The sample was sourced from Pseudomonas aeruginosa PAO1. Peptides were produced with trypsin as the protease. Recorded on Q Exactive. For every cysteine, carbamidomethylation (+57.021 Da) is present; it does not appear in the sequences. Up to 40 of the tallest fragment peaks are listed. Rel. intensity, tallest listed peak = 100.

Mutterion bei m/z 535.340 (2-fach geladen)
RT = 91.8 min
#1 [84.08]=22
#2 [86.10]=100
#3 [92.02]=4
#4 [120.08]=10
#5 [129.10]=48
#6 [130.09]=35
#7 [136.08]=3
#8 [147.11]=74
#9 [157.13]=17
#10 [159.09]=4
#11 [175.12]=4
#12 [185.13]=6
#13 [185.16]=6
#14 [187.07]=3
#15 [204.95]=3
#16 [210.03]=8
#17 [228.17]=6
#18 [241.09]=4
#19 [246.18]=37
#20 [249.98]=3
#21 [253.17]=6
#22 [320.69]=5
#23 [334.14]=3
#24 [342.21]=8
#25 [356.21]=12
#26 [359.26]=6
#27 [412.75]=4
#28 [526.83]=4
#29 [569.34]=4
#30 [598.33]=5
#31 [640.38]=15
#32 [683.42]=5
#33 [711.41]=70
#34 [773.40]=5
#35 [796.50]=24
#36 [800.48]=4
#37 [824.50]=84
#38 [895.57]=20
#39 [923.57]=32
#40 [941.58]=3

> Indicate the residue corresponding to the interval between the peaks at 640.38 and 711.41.
The spacing of 71.03 matches alanine (A), whose residue mass is 71.04.

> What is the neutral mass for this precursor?
In daltons, 1068.665, from (m/z − 1.00728) × 2.

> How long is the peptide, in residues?
Number of residues: 10.

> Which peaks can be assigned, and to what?
147.11 [y(1)], 246.18 [y(2)], 359.26 [y(3)], 800.48 [y(8)], 569.34 [b(5)], 640.38 [b(6)], 320.69 [b(6)^2], 711.41 [b(7)], 356.21 [b(7)^2], 824.50 [b(8)], 412.75 [b(8)^2], 923.57 [b(9)], 129.10 [y(1)-18], 130.09 [y(1)-17], 228.17 [y(2)-18], 253.17 [b(2)-17], 683.42 [a(7)], 796.50 [a(8)], 895.57 [a(9)], 526.83 [prec-17^2], 157.13 [int AI-28], 185.13 [int AI], 187.07 [int DA], 84.08 [Imm-K-17], 86.10 [Imm-L/I]

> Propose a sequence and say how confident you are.
#1 IRDAIAALVK | high, 99%

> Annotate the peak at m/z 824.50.
m/z: 824.50 | Ion: b(8) | Description: the first 8 residues (IRDAIAAL), charge 1+

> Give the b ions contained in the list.
b5, b6, b7, b8 and b9.